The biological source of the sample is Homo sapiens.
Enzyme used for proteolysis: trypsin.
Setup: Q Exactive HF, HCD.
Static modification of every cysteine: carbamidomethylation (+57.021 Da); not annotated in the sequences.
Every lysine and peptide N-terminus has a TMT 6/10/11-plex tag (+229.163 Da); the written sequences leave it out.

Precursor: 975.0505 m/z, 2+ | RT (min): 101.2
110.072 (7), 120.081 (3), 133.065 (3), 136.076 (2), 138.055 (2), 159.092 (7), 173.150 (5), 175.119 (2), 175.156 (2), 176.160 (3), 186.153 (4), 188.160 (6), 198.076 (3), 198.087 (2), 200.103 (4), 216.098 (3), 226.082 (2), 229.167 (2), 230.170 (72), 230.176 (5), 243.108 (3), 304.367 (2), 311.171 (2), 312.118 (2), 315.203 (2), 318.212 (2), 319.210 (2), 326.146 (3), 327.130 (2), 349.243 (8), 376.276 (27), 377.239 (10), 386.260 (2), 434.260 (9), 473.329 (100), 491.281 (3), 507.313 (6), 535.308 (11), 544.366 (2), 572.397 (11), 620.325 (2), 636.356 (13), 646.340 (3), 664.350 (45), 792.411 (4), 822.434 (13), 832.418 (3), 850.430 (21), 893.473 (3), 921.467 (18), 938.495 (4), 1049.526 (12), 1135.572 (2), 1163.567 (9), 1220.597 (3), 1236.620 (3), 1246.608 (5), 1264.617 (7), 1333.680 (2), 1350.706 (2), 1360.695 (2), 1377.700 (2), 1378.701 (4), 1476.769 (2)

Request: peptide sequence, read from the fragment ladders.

For precursor m/z 975.0505 and charge 2+: neutral mass 1948.086 Da.

The y ions, taken from the C-terminus, build up from water plus a proton (19.018):
y1 376.276: +357.258 = K(+229.16)
y2 473.329: +97.053 = P
y3 572.397: +99.068 = V
The last y ion falls 1376.70 short of MH+, which corresponds to residues left unassigned

Reading from the N-terminal end, the b series starts at a proton (1.007):
b1 377.239: +376.232 = F with the terminal +229.16
b2 434.260: +57.021 = G
b3 535.308: +101.048 = T
b4 664.350: +129.042 = E
b5 850.430: +186.080 = W
b6 921.467: +71.037 = A
b7 1049.526: +128.059 = Q
b8 1163.567: +114.041 = N
b9 1264.617: +101.050 = T
b10 1377.700: +113.083 = L/I
b11 1476.769: +99.069 = V
Beyond the last b ion, up to the whole peptide (MH+, less water): 454.31 = possibly K(+229.16) + P (order not shown)

The spectrum is assigned to FGTEWAQNTIVPK, calculated mass 1948.082 Da. Caveat: nothing in these steps tells L from I.

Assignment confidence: 99%
Peak annotations:
y1	376.276
y2	473.329
y3	572.397
b1	377.239
b2	434.260
b3	535.308
b4	664.350
b5	850.430
b6	921.467
b7	1049.526
b8	1163.567
b9	1264.617
b10	1377.700
b11	1476.769
b4-H2O	646.340
b5-H2O	832.418
b9-H2O	1246.608
a1	349.243
a3	507.313
a4	636.356
a5	822.434
a6	893.473
a8	1135.572
a9	1236.620
int. NT-H2O	198.087
int. AQ	200.103
int. NT	216.098
int. QN	243.108
immonium F	120.081
immonium W	159.092
intact tag	230.170
b10 iso1	1378.701